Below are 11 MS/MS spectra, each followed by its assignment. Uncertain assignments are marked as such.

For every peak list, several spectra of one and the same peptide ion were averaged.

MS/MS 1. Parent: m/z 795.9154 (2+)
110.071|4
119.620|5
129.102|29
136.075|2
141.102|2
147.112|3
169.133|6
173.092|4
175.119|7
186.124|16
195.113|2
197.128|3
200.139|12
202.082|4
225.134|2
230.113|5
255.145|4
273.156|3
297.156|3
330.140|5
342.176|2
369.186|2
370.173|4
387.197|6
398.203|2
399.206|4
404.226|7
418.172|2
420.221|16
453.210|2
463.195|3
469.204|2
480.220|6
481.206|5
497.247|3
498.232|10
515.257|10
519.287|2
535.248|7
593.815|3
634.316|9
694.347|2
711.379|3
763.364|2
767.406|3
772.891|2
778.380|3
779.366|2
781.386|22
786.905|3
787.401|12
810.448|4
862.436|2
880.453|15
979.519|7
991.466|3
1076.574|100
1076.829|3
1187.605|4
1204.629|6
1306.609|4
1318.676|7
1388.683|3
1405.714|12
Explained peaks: 175.119 y1; 420.221 y4; 535.248 y5; 634.316 y6; 781.386 y7; 880.453 y8; 979.519 y9; 1076.574 y10; 1204.629 y11; 1318.676 y12; 1405.714 y13; 767.406 y14++; 186.124 b2; 273.156 b3; 387.197 b4; 515.257 b5; 711.379 b7; 810.448 b8; 862.436 y8-H2O; 1187.605 y11-NH3; 593.815 y11-H2O++; 1388.683 y13-NH3; 255.145 b3-H2O; 369.186 b4-H2O; 370.173 b4-NH3; 497.247 b5-H2O; 498.232 b5-NH3; 694.347 b7-NH3; 786.905 parent-H2O++; 787.401 parent-NH3++; 169.133 internal PV-CO; 197.128 internal PV; 202.082 internal SN; 330.140 internal SNQ
Suggested sequence: GKSNQPVVFVDSTGR
Estimated probability: 99%
Intensity explained: 72% | Bond coverage: 12 of 14

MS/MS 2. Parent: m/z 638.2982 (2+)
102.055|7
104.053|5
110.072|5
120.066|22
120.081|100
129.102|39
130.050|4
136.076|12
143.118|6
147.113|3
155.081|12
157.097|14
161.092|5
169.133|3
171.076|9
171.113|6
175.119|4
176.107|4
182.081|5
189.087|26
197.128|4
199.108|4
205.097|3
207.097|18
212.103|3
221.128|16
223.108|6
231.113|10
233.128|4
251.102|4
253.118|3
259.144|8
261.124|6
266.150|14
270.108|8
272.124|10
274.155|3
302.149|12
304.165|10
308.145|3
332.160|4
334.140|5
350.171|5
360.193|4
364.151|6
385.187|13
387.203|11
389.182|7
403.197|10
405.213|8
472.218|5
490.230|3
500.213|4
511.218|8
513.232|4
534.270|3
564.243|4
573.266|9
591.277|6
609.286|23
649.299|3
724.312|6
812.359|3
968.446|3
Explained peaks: 120.066 y1; 207.097 y2; 308.145 y3; 609.286 y6; 724.312 y7; 157.097 b2; 304.165 b3; 405.213 b4; 968.446 b9; 102.055 y1-H2O; 189.087 y2-H2O; 591.277 y6-H2O; 387.203 b4-H2O; 534.270 b5-H2O; 649.299 b6-H2O; 129.102 a2; 155.081 internal PG; 205.097 internal GF; 270.108 internal DPG; 302.149 internal PGF; 364.151 internal TFD; 403.197 internal PGFT; 490.230 internal PGFTS; 511.218 internal FTFD; 120.081 imm(F)
Suggested sequence: GVFTFDPGFTST
Estimated probability: 99%
Intensity explained: 61% | Bond coverage: 8 of 11

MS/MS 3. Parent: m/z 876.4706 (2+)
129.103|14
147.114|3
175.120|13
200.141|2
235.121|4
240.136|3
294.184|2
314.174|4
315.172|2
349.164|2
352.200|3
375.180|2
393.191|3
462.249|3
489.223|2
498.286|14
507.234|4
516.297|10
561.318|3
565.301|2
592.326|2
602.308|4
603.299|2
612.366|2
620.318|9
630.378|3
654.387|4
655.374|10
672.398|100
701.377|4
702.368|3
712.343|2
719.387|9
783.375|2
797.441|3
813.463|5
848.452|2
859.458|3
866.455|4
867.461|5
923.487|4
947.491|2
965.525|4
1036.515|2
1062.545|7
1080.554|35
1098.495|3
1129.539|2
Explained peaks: 175.120 y1; 672.398 y5; 797.441 y13++; 393.191 b4; 507.234 b5; 620.318 b6; 719.387 b7; 866.455 b8; 965.525 b9; 1080.554 b10; 655.374 y5-NH3; 375.180 b4-H2O; 489.223 b5-H2O; 602.308 b6-H2O; 603.299 b6-NH3; 701.377 b7-H2O; 702.368 b7-NH3; 848.452 b8-H2O; 1062.545 b10-H2O; 592.326 a6; 235.121 internal PH; 349.164 internal PHN; 462.249 internal PHNI; 498.286 internal PPFR; 561.318 internal PHNIV
Suggested sequence: GTPHNIVFVDPPFRR
Estimated probability: 99%
Intensity explained: 74% | Bond coverage: 9 of 14

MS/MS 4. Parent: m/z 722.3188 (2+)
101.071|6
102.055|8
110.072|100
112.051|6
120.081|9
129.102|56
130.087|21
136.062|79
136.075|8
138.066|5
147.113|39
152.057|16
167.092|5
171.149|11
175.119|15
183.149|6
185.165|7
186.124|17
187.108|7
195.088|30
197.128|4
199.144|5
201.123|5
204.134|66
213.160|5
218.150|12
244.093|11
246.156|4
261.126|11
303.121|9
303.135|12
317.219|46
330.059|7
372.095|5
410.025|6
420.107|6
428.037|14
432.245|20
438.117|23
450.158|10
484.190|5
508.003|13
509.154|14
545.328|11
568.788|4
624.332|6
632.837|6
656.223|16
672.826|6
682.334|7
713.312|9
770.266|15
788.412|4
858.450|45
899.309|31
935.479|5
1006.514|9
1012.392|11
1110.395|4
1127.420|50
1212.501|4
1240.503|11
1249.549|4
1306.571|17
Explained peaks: 147.113 y1; 204.134 y2; 317.219 y3; 432.245 y4; 545.328 y5; 788.412 y7; 935.479 y8; 1006.514 y9; 1249.549 y10; 1306.571 y11; 195.088 b2; 438.117 b3; 509.154 b4; 656.223 b5; 770.266 b6; 899.309 b7; 450.158 b7++; 1012.392 b8; 1127.420 b9; 1240.503 b10; 129.102 y1-H2O; 130.087 y1-NH3; 186.124 y2-H2O; 187.108 y2-NH3; 420.107 b3-H2O; 1110.395 b9-NH3; 167.092 a2; 1212.501 a10; 713.312 parent-H2O++; 244.093 internal NE; 372.095 internal GY(+79.97)A; 102.055 imm(E); 110.072 imm(H); 120.081 imm(F); 136.075 imm(Y)
Suggested sequence: HGY(+79.97)AFNELDLGK
Estimated probability: 99%
Intensity explained: 67% | Bond coverage: 11 of 11

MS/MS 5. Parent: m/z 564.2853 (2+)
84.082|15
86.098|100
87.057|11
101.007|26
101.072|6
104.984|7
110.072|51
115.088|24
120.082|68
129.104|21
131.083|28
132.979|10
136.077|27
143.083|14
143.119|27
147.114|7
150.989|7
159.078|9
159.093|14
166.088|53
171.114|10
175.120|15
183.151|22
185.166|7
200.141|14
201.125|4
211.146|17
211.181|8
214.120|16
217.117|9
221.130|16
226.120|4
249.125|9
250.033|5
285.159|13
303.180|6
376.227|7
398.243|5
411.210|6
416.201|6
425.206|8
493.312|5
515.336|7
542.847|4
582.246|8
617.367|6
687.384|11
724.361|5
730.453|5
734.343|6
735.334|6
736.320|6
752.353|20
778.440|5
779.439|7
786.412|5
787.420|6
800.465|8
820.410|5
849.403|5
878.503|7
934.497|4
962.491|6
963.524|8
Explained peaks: 166.088 y1; 376.227 y3; 171.114 b2; 752.353 b7; 849.403 b8; 425.206 b8++; 962.491 b9; 734.343 b7-H2O; 416.201 b8-H2O++; 143.119 a2; 724.361 a7; 934.497 a9; 183.151 internal PL-CO; 211.146 internal PL; 86.098 imm(L/I); 87.057 imm(N); 110.072 imm(H); 120.082 imm(F); 159.093 imm(W); 735.334 b7-H2O iso1
Suggested sequence: GIWNHGSPLF
Estimated probability: 90%
Intensity explained: 50% | Bond coverage: 4 of 9

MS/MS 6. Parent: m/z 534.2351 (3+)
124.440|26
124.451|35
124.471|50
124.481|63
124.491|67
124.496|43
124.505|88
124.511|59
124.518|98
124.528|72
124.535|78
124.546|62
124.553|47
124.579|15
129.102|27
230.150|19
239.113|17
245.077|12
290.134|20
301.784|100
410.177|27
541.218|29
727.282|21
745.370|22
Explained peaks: 290.134 y3; 745.370 y7; 239.113 b2; 410.177 b4; 541.218 b5; 727.282 b7
Suggested sequence: HTGNMADEPETKPSS
Estimated probability: 90%
Intensity explained: 12% | Bond coverage: 6 of 14

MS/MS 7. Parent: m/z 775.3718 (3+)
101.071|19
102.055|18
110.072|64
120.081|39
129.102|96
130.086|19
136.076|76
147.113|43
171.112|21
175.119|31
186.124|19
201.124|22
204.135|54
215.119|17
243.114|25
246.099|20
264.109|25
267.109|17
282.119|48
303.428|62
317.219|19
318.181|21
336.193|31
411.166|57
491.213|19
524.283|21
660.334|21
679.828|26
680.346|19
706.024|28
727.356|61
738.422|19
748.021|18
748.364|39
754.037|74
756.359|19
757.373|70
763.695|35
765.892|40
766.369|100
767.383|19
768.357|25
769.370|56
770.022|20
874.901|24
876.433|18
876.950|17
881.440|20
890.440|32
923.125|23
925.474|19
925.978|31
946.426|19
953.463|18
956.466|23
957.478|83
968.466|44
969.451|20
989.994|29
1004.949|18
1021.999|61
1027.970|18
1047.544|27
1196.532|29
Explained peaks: 147.113 y1; 204.135 y2; 317.219 y3; 738.422 y14++; 957.478 y17++; 1021.999 y18++; 727.356 y19+++; 756.359 y20+++; 282.119 b3; 411.166 b4; 874.901 b15++; 129.102 y1-H2O; 130.086 y1-NH3; 186.124 y2-H2O; 201.124 y4-NH3++; 925.474 y17-CH4SO++; 989.994 y18-CH4SO++; 264.109 b3-H2O; 754.037 parent-CH4SO+++; 769.370 parent-H2O+++; 102.055 imm(E); 110.072 imm(H); 136.076 imm(Y); 925.978 y17-CH4SO++ iso1
Suggested sequence: GSHEYC(+57.02)DVM(+15.99)GRVDIITGTLGK
Estimated probability: 90%
Intensity explained: 48% | Bond coverage: 9 of 20

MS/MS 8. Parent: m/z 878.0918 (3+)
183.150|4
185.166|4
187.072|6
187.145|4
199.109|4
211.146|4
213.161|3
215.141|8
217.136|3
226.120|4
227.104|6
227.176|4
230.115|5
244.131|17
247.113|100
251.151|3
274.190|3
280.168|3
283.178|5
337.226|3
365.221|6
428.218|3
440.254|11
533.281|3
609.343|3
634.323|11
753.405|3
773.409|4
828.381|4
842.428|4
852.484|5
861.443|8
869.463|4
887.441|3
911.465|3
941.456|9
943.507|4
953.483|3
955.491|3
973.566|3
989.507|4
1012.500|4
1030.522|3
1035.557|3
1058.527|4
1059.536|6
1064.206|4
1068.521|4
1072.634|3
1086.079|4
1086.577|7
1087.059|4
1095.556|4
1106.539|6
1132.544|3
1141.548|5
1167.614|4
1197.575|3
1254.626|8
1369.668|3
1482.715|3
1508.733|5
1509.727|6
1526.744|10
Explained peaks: 247.113 y2; 1106.539 y10; 828.381 b7; 941.456 b8; 1012.500 b9; 1141.548 b10; 1254.626 b11; 1526.744 b14; 1095.556 b20++; 1508.733 b14-H2O; 1509.727 b14-NH3; 283.178 internal PGK; 428.218 internal AELN; 533.281 internal PGKYS; 753.405 internal PLYEHI
Suggested sequence: GMPLYEHIAELNGTPGKYSMPVPM
Estimated probability: 90%
Intensity explained: 43% | Bond coverage: 8 of 23

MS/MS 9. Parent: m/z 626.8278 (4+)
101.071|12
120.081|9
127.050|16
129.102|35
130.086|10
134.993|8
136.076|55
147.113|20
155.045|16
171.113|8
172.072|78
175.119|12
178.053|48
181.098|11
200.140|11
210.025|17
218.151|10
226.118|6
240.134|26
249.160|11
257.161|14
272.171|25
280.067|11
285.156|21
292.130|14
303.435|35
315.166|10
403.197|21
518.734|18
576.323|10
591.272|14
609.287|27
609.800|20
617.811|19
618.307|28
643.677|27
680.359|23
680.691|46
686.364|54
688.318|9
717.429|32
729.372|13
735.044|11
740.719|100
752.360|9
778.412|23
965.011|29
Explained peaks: 147.113 y1; 218.151 y2; 717.429 y7; 576.323 y16+++; 965.011 y18++; 643.677 y18+++; 686.364 y19+++; 740.719 y20+++; 778.412 y21+++; 172.072 b2; 285.156 b3; 129.102 y1-H2O; 130.086 y1-NH3; 200.140 y2-H2O; 155.045 b2-NH3; 257.161 a3; 240.134 internal PAA; 292.130 internal YQ; 101.071 imm(Q); 120.081 imm(F); 136.076 imm(Y)
Suggested sequence: GNIYQSDGERAPNKEKPAALFAK
Estimated probability: 90%
Intensity explained: 56% | Bond coverage: 8 of 22

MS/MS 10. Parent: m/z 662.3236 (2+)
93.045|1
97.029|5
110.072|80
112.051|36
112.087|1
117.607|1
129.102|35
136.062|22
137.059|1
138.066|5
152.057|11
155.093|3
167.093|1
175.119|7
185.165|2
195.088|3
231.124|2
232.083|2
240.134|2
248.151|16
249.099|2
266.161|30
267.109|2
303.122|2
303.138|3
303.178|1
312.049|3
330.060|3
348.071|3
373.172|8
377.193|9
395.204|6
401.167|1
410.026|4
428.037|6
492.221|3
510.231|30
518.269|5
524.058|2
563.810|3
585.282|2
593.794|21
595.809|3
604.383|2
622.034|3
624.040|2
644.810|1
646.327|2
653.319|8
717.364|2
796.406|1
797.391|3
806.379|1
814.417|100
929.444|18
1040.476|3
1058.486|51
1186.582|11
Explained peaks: 175.119 y1; 303.178 y2; 518.269 y4; 646.327 y5; 717.364 y6; 814.417 y7; 929.444 y8; 1058.486 y9; 1186.582 y10; 593.794 y10++; 266.161 b2; 395.204 b3; 510.231 b4; 806.379 b7; 796.406 y7-H2O; 797.391 y7-NH3; 1040.476 y9-H2O; 585.282 y10-NH3++; 248.151 b2-H2O; 377.193 b3-H2O; 492.221 b4-H2O; 653.319 parent-H2O++; 373.172 internal KED; 110.072 imm(H); 112.087 imm(R-NH3)
Suggested sequence: HKEDPAQSQQR
Estimated probability: 99%
Intensity explained: 70% | Bond coverage: 9 of 10

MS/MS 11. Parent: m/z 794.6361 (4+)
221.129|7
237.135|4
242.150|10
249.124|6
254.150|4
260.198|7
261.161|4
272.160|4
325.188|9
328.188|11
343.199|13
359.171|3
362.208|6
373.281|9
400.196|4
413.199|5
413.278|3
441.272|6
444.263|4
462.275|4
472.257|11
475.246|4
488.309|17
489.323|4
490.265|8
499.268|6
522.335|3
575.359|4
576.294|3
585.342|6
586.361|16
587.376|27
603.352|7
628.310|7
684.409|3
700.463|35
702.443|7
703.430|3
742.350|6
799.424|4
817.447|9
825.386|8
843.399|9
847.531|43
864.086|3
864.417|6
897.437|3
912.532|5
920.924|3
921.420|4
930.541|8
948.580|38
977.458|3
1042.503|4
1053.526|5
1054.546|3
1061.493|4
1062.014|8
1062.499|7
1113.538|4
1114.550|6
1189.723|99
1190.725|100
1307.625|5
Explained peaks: 260.198 y2; 1114.550 y9; 921.420 y16++; 1062.014 y19++; 237.135 b2; 400.196 b3; 499.268 b4; 628.310 b5; 742.350 b6; 843.399 b7; 1053.526 b9; 825.386 b7-H2O; 413.199 b7-H2O++; 1054.546 b9 iso1; 1062.499 y19++ iso1
Suggested sequence: HVYVENTPLPAISDMSIGHAMEFFNN(+0.98)LK
Estimated probability: 50%
Lower-ranked matches: HVYVENTPLPAISDMSIGHAMEFFN(+0.98)NLK 30%; HVYVEN(+0.98)TPLPAISDMSIGHAMEFFNNLK 5%
The fragments leave the site open.

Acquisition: The sample was sourced from Escherichia coli. Fragmentation method: HCD.